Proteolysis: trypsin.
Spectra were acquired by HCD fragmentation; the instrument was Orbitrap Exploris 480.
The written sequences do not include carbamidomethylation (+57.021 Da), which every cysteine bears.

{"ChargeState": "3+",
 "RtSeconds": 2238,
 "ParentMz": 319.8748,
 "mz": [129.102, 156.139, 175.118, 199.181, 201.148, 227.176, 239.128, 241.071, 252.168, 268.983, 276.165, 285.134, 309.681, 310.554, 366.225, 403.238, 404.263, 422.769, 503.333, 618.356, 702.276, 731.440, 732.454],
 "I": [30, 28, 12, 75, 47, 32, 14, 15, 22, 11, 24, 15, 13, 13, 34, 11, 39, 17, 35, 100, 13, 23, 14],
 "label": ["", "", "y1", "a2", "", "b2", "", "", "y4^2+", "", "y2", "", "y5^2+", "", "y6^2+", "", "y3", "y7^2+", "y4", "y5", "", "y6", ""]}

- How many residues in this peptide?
  Residues: 8.

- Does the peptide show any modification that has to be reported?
  No, nothing to report.

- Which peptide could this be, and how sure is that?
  {"ILLDVKTR": 0.99}